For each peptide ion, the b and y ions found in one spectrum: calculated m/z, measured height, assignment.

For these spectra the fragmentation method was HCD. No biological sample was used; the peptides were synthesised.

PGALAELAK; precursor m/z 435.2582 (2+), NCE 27
147.113	212	y1
155.081	341	b2
218.150	127	y2
226.119	317	b3
331.234	115	y3
339.203	129	b4
410.240	57	b5
460.277	71	y4
531.314	275	y5
539.282	174	b6
644.398	226	y6
652.366	96	b7
715.435	339	y7
723.404	55	b8
772.456	999	y8

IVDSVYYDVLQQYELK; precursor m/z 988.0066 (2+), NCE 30
147.113	42	y1
213.160	459	b2
260.197	110	y2
328.187	266	b3
389.239	55	y3
415.219	384	b4
514.287	147	b5
552.303	243	y4
677.350	104	b6
680.361	217	y5
808.420	327	y6
921.504	447	y7
955.441	130	b8
1020.572	286	y8
1054.509	40	b9
1135.599	611	y9
1298.663	818	y10
1461.726	999	y11
1560.794	96	y12
1647.826	55	y13
1762.853	147	y14

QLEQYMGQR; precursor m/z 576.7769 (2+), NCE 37
175.119	330	y1
242.150	93	b2
246.123	34	y4^2
303.178	56	y2
360.199	598	y3
371.193	134	b3
456.206	9	y7^2
491.239	640	y4
499.251	8	b4
654.303	797	y5
782.361	573	y6
911.404	999	y7
978.435	11	b8
1024.488	152	y8

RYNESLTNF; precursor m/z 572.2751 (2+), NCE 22
166.086	344	y1
280.129	551	y2
320.172	14	b2
325.648	42	b5^2
381.177	242	y3
382.190	121	b6^2
432.714	278	b7^2
434.215	32	b3
489.736	57	b8^2
494.261	28	y4
563.257	417	b4
581.293	22	y5
650.289	242	b5
710.336	8	y6
763.373	999	b6
864.421	933	b7
978.464	518	b8

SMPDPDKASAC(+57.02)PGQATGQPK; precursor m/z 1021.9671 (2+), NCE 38
147.113	153	y1
219.080	77	b2
244.166	999	y2
429.246	166	y4
530.293	219	y5
601.330	154	y6
700.851	101	y14^2
729.389	24	y7
786.410	37	y8
806.891	285	y16^2
842.371	71	b8
883.463	583	y9
912.931	109	y18^2
1000.440	43	b10
1043.494	164	y10
1114.531	141	y11
1160.471	29	b11
1201.563	302	y12
1272.600	202	y13
1612.775	34	y16